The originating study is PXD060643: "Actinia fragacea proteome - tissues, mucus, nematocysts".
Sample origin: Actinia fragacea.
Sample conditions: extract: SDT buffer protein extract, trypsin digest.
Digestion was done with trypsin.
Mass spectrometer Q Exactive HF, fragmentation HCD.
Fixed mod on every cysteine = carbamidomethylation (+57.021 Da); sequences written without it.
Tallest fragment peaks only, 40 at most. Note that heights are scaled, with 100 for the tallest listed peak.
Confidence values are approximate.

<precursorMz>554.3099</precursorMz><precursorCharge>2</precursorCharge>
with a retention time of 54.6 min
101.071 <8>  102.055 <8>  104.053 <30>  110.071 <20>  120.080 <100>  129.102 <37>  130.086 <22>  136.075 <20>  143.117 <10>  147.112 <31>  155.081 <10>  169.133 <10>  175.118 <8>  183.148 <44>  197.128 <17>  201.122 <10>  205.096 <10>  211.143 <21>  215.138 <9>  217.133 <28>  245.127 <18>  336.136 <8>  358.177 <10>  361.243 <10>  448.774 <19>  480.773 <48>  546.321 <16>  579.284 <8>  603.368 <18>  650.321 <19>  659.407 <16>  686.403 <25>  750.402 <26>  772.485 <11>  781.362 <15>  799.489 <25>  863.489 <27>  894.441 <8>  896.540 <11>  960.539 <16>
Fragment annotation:
- 102.055: Imm-E
- 104.053: Imm-M
- 120.080: Imm-F
- 129.102: y1-H2O
- 130.086: y1-NH3
- 147.112: y1
- 183.148: internal PL-CO
- 197.128: internal TL-H2O
- 211.143: internal PL
- 215.138: internal TL
- 217.133: a2
- 245.127: b2
- 358.177: internal PLM[Oxidation]
- 361.243: y3
- 448.774: y8-CH4SO^2
- 480.773: y8^2
- 603.368: y5
- 686.403: y6-CH4SO
- 750.402: y6
- 799.489: y7-CH4SO
- 863.489: y7
- 896.540: y8-CH4SO
- 960.539: y8
Hits:
#1 FPLM[Oxidation]LETLK (99%)
PTMs: oxidation on M4; Molecular formula: C52H86N10O14S; Bond coverage: 6 of 8; Neutral mass: 1106.605 Da; Termini: one end was not made by the enzyme; Order not fixed by the main ion series: L5-E6, T7-L8